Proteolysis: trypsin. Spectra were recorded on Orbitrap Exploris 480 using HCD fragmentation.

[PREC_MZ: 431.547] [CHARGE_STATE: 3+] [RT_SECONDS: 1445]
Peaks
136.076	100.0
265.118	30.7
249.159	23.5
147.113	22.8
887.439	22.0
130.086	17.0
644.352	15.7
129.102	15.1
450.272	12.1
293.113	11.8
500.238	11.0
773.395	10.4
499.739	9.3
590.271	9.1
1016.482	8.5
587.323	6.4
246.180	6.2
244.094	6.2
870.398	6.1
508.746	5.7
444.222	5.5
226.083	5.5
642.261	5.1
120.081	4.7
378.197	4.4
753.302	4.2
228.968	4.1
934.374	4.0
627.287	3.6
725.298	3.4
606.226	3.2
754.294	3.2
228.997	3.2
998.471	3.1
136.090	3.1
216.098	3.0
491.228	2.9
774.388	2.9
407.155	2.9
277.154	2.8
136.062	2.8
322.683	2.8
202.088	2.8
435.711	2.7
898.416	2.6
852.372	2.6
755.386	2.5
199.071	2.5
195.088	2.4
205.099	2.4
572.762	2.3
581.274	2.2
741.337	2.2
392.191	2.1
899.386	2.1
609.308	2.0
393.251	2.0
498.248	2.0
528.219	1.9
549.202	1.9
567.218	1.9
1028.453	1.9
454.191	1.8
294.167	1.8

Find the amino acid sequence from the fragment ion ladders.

Precursor neutral mass is 1291.619 Da (m/z 431.547, charge state 3+).

The y ions, taken from the C-terminus, build up from water plus a proton (19.018):
y1 147.113: +128.095 = K
y2 246.180: +99.067 = V
y3 393.251: +147.071 = F
y4 450.272: +57.021 = G
y5 587.323: +137.051 = H
y6 644.352: +57.029 = G
y7 773.395: +129.043 = E
y8 887.439: +114.044 = N
y9 1016.482: +129.043 = E
Taking the last y ion from MH+ leaves 276.14 = maybe L/I + Y; order not shown

Result: [gap 276.14]ENEGHGFVK, incomplete where a mass is shown.

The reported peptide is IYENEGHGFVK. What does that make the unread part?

IY accounts for the 276.14 gap (calc. 276.147).
Peptide mass: 1291.620 Da (calculated).

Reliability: firm
Identified fragments: y1 (147.113); y2 (246.180); y3 (393.251); y4 (450.272); y5 (587.323); y5^2 (294.167); y6 (644.352); y6^2 (322.683); y7 (773.395); y8 (887.439); y8^2 (444.222); y9 (1016.482); y9^2 (508.746); y10^2 (590.271); b2 (277.154); y1-18 (129.102); y1-17 (130.086); y7-18 (755.386); y8-17^2 (435.711); y9-18 (998.471); y9-18^2 (499.739); y10-18^2 (581.274); a2 (249.159); internal GH (195.088); internal GF (205.099); internal EN-28 (216.098); internal EN-18 (226.083); internal EN (244.094); internal YE-28 (265.118); internal YE (293.113); internal YEN (407.155); immonium F (120.081); immonium Y (136.076); y9-18^2 M+1 (500.238)